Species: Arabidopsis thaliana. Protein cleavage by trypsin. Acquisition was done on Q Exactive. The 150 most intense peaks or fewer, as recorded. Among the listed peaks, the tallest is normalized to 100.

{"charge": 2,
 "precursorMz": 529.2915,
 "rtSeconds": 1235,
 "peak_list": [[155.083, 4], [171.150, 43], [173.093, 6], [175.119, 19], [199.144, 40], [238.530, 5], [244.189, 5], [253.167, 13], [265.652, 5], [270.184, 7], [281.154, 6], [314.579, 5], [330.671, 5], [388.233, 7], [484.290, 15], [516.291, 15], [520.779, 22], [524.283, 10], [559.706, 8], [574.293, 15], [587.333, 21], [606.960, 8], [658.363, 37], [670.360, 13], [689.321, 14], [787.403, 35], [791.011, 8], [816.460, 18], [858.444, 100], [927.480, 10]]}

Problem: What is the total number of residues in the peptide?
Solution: The peptide has 9 residues.

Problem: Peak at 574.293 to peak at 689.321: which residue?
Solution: Gap of 115.028 observed, consistent with residue mass 115.027 for aspartate (D).

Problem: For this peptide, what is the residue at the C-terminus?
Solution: Arginine (R)

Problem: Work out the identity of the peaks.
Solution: y1 +R at 175.12, y3 +VN at 388.23, y5 +GE at 574.29, y6 +D at 689.32, b4 at 484.29, b6 +GE at 670.36, y8-NH3 at 927.48, b2-NH3 at 253.17, b5-NH3 at 524.28, precursor-NH3++ at 520.78

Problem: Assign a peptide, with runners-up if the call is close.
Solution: IRVDGEVNR (90%)
Probable co-eluting peptide: VVAEAAQAAAR, charge 2, m/z 528.79; its peaks: b2 at 199.14, b3 at 270.18, y5 at 516.29, y7 at 658.36, y8 at 787.40, y9 at 858.44